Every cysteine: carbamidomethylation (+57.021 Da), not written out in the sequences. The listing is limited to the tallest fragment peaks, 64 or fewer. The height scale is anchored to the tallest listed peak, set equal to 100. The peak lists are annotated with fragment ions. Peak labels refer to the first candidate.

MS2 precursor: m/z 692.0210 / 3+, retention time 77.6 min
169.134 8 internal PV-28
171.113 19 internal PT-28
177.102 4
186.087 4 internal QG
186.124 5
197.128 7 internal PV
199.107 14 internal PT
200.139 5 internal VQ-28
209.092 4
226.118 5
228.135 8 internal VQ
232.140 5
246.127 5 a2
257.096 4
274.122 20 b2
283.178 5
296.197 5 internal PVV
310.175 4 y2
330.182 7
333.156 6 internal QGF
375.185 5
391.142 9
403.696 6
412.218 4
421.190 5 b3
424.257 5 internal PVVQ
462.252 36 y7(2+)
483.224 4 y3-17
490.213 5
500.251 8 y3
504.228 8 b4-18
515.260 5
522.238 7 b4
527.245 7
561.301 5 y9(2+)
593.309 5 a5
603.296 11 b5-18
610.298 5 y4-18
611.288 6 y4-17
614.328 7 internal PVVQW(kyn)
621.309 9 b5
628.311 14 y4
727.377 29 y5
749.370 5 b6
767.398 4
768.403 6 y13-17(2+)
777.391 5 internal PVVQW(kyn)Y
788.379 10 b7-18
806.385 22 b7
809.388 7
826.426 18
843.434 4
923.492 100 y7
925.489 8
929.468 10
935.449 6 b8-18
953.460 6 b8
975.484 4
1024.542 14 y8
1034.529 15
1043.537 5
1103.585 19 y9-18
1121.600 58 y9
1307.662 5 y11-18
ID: LCFTVQGFPTPVVQW(kyn)YK 90%
Error: +0.9 ppm | Bond coverage: 13 of 16 | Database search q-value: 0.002 | Protein match: Myomesin 2 (Myom2, Q14BI5) | Residues the ladder does not order: L1-C2, P11-V12, Y16-K17

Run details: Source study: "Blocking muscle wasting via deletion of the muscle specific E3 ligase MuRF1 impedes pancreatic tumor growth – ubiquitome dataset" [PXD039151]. Species sampled: Mus musculus. Conditions of this sample: material: tibialis anterior muscle (pooled); extract: diGly (K-ε-GG) ubiquitin remnant peptide enrichment. The peptides result from digestion with trypsin. For these measurements the instrument was Orbitrap Fusion Lumos and fragmentation was done by HCD.